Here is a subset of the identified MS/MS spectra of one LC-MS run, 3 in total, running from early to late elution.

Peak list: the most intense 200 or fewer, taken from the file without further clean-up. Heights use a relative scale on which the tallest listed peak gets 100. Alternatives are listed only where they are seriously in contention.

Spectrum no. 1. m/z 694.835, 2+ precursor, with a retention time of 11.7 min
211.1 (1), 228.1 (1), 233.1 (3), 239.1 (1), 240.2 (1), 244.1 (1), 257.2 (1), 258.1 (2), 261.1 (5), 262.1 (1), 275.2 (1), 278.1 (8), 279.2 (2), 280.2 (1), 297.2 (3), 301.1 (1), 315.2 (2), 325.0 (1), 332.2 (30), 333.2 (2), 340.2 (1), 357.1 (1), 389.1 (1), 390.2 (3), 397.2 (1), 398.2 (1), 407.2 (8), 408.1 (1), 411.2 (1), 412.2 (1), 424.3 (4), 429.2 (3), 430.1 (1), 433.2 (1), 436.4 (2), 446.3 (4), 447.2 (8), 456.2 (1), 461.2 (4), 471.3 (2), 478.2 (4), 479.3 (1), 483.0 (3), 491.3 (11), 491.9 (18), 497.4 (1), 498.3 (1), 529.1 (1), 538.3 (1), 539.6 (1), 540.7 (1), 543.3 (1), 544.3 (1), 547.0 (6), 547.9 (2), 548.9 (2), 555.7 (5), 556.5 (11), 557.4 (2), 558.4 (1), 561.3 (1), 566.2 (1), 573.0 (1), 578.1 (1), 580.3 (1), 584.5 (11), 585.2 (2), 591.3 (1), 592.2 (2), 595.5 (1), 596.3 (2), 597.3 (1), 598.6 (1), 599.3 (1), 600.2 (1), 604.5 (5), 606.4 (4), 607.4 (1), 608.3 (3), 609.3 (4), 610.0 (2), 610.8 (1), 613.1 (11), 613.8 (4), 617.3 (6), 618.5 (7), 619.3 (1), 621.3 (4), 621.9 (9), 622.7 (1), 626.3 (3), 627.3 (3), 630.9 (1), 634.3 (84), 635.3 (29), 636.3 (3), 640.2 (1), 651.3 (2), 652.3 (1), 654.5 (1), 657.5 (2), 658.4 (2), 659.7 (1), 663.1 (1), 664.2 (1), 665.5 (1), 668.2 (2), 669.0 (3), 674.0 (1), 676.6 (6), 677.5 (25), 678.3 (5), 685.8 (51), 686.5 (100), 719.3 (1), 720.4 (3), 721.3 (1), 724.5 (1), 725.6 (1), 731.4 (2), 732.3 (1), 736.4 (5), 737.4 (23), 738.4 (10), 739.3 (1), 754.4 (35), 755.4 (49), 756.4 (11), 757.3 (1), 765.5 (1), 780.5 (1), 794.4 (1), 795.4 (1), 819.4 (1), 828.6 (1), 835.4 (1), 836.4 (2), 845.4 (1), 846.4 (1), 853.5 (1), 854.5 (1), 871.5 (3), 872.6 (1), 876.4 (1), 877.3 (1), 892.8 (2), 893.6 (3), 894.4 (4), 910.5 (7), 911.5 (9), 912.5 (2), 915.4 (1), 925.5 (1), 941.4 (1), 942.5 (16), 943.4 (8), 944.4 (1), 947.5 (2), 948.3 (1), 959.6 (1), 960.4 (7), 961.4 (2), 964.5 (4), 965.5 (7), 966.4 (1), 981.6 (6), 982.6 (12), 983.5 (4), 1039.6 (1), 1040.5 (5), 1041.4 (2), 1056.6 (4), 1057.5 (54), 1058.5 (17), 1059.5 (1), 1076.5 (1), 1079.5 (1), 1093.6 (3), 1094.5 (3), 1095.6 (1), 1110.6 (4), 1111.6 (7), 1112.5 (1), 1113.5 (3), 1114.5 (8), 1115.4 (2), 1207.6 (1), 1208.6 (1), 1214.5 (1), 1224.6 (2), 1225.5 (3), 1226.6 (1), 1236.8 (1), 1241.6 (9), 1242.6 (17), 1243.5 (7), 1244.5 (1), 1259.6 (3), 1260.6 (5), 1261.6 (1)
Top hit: YNEARPPNN[Deamidated]GQK (prob. 0.90)
Calculated mass: 1387.6480 Da; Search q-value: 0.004
Fragment annotation: 634.3 -> b5, 1057.5 -> b9, 685.8 -> parent-H2O 2+, 755.4 -> y7, 332.2 -> y3, 635.3 -> b5 iso1, 737.4 -> y7-H2O, 491.9 -> y9 2+, 1058.5 -> b9 iso1, 1242.6 -> b11, 942.5 -> b8, 982.6 -> y9, 756.4 -> y7 iso1, 556.5 -> y10 2+, 911.5 -> y8, 621.9 -> b11 2+, 447.2 -> y4, 278.1 -> b2, 943.4 -> b8 iso1, 1114.5 -> b10, 407.2 -> b3, 1243.5 -> b11 iso1, 965.5 -> y9-NH3, 1111.6 -> y10, 617.3 -> b5-NH3, 261.1 -> b2-NH3, 1040.5 -> b9-NH3, 983.5 -> y9 iso1, 461.2 -> b4-NH3, 894.4 -> y8-NH3, 606.4 -> a5, 478.2 -> b4, 390.2 -> b3-NH3, 1093.6 -> y10-H2O, 429.2 -> y4-H2O, 912.5 -> y8 iso1, 1224.6 -> b11-H2O, 731.4 -> b6, 658.4 -> y6, 258.1 -> y2-NH3, 315.2 -> y3-NH3, 1115.4 -> b10 iso1, 1041.4 -> b9-NH3 iso1, 408.1 -> b3 iso1, 966.4 -> y9-NH3 iso1, 1112.5 -> y10 iso1, 732.3 -> b6 iso1, 479.3 -> b4 iso1

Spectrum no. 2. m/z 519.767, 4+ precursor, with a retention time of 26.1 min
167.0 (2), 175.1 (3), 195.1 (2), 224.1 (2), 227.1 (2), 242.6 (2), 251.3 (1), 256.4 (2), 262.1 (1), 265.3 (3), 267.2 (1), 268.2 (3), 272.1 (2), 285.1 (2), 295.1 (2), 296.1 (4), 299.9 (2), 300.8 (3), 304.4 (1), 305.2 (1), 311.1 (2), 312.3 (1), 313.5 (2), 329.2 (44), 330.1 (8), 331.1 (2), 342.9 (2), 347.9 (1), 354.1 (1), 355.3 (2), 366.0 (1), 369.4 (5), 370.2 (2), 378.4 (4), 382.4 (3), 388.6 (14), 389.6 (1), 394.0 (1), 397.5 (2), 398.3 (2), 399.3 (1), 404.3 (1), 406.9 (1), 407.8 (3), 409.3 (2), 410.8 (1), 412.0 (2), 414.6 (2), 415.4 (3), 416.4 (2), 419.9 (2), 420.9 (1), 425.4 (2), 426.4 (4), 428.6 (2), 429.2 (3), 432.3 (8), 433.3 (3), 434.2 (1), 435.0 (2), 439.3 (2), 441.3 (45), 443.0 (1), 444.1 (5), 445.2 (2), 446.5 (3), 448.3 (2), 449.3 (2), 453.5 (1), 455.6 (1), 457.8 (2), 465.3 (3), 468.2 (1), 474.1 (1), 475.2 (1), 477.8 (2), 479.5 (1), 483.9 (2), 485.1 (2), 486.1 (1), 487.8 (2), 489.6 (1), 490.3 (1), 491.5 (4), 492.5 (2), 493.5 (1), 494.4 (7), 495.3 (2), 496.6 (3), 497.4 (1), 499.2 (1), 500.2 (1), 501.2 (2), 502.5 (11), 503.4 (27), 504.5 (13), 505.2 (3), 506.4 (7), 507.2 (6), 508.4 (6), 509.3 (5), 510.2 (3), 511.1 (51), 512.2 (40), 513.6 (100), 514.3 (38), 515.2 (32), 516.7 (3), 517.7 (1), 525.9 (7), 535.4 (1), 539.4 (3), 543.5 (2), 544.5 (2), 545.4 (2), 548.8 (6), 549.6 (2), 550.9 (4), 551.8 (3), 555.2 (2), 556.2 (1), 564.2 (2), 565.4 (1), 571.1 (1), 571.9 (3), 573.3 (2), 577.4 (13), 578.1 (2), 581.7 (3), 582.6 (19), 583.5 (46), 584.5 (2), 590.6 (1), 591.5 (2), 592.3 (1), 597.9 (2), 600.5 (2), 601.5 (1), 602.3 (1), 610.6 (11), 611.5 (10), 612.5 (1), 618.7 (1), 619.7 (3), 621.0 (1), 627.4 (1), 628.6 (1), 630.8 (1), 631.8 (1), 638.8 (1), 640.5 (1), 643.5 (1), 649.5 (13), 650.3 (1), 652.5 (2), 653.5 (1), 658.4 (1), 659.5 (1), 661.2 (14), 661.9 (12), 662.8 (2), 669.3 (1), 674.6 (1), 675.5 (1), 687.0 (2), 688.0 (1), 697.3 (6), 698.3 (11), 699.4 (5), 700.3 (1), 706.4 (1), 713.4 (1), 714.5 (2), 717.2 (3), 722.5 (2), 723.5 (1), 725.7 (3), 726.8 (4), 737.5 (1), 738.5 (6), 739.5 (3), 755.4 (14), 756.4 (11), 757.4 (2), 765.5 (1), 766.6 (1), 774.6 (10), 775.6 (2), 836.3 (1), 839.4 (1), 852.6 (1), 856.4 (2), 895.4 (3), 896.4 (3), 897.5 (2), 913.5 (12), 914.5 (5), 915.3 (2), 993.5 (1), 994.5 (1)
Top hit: QRFPPETGHPSLQ[Deamidated]RDGPR (prob. 0.85) / QRFPPETGHPSLQRDGPR picked at isotope +1 (prob. 0.10)
The 1 Da shift has two readings: isotope or deamidation.
Calculated mass: 2075.0297 Da; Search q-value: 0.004
Fragment annotation (best match): 513.6 -> y9 2+, 583.5 -> b15 3+, 441.3 -> y12 3+, 329.2 -> y3, 582.6 -> y10 2+, 388.6 -> y10 3+, 661.2 -> y12 2+, 755.4 -> b6, 913.5 -> b8, 610.6 -> y11 2+, 774.6 -> y14 2+, 432.3 -> b3, 914.5 -> b8 iso1, 433.3 -> b3 iso1, 175.1 -> y1

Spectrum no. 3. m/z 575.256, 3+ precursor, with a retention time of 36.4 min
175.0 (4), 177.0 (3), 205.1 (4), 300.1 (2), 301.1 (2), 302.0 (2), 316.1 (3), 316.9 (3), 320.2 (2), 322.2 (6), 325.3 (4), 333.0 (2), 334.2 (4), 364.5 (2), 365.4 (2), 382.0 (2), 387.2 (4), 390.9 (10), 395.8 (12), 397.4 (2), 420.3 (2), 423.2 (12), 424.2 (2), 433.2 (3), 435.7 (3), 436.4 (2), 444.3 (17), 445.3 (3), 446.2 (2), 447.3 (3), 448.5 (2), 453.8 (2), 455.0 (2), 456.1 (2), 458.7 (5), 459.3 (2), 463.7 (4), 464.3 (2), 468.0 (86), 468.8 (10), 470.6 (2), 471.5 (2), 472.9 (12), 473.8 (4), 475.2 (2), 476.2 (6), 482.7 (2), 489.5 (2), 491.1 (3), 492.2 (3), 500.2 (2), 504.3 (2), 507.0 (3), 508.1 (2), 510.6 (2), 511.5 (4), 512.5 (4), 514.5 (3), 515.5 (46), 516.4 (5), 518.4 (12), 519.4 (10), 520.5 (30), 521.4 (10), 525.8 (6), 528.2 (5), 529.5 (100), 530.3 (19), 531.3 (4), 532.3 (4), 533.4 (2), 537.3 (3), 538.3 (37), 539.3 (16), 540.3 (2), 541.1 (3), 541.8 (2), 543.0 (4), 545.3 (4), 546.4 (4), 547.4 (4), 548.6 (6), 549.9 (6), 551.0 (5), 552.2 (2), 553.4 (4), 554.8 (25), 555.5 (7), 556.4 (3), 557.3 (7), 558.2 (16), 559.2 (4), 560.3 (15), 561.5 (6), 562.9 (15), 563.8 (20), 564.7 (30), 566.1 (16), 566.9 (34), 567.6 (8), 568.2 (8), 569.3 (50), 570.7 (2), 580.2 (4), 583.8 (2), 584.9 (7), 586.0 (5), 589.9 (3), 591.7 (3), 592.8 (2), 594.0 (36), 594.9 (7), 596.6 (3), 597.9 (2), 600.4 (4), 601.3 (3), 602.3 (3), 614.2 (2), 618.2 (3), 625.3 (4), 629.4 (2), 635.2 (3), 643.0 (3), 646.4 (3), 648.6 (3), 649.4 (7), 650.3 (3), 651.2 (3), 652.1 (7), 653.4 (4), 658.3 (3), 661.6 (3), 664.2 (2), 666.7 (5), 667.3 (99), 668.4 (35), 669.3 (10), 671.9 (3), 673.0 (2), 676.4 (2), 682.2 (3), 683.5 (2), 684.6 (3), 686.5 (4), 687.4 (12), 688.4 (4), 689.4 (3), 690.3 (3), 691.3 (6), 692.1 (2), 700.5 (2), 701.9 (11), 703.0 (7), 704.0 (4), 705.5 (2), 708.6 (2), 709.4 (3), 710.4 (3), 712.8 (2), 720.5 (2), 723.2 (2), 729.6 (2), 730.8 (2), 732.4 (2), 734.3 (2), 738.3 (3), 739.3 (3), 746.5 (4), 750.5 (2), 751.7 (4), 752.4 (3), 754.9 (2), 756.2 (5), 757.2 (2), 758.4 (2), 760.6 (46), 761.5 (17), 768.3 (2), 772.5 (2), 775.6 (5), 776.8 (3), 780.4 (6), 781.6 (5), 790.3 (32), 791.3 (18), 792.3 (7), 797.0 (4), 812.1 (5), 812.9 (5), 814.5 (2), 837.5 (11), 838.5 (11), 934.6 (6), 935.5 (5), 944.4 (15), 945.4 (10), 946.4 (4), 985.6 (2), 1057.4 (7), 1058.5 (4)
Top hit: TCDRPNCPGIEDTFR (prob. 0.90)
Fragment annotation: 529.5 -> b10 2+, 667.3 -> y5, 468.0 -> y8 2+, 569.3 -> parent-H2O 3+, 760.6 -> y13 2+, 538.3 -> y4, 594.0 -> b11 2+, 668.4 -> y5 iso1, 790.3 -> b7, 791.3 -> b7 iso1, 444.3 -> b8 2+, 539.3 -> y4 iso1, 944.4 -> b9, 423.2 -> y3, 687.4 -> b6, 395.8 -> b7 2+, 472.9 -> b9 2+, 837.5 -> y7, 701.9 -> b13 2+, 390.9 -> y6 2+, 945.4 -> b9 iso1, 1057.4 -> b10, 322.2 -> y2, 780.4 -> y6, 476.2 -> b4, 205.1 -> b2, 1058.5 -> b10 iso1, 688.4 -> b6 iso1, 424.2 -> y3 iso1

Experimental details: The sample comes from Mus musculus. Purity check of recombinant His-tagged mouse ISM1 (isthmin 1) protein by LC-MS, counting spectra and unique peptides. A single run of the purified protein. Sample details: material: purified recombinant protein (ISM1-His); genotype: recombinant His-tagged Ism1; method: LC-MS, 6220 time-of-flight. Digested with trypsin. The fragments were produced by CID. Fragment masses are of low resolution, good to about 0.5 m/z.